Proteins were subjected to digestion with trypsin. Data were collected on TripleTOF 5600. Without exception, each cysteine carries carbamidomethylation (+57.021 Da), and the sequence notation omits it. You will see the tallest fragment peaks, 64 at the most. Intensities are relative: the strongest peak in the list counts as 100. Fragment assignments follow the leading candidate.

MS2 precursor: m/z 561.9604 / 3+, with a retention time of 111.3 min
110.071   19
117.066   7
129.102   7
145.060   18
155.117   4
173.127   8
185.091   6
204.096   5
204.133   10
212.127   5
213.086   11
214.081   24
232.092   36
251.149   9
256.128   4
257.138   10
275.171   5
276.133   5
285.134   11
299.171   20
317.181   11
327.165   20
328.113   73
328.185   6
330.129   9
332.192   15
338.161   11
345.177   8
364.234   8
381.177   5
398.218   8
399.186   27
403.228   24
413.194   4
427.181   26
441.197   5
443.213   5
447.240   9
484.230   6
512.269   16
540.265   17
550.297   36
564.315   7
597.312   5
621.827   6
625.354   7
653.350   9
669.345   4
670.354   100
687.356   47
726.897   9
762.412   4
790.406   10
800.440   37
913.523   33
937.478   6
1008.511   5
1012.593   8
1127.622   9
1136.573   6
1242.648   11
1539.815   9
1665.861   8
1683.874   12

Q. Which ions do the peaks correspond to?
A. 670.35 y13++, 328.11 int PDD, 687.36 y7, 800.44 y8, 550.30 y6, 232.09 b3, 913.52 y9, 427.18 int PDDV, 403.23 y5, 214.08 b3-H2O, 327.17 b4-H2O, 110.07 immonium H, 145.06 b2, 540.27 int PDDVL, 332.19 y4, 1683.87 p, 285.13 int HF, 213.09 int PD, 1242.65 y12, 317.18 a4, 204.13 y2, 790.41 y16-NH3++, 257.14 int HF-CO, 653.35 int PDDVLL, 330.13 int DDV, 726.90 y14++, 1127.62 y11, 1539.82 y15, 251.15 int LH, 364.23 int LLH, 1012.59 y10, 398.22 int LHF, 345.18 b4, 117.07 a2, 129.10 y1-H2O, 564.32 y11++, 621.83 y12++, 328.19 int DVL, 185.09 int PD-CO, 275.17 y3, 276.13 int FAG, 204.10 a3, 441.20 int LPDD, 443.21 int DDVL, 413.19 int HFAG

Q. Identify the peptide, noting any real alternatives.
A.
1. SGSLPDDVLLHFAGAGK (99%)

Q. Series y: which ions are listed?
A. y2, y3, y4, y5, y6, y7, y8, y9, y10, y11, y12, y13, y14 and y15.

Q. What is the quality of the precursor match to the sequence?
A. theoretical_mz=561.9615; error=-2.0 ppm.

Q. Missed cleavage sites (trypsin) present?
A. Zero missed sites.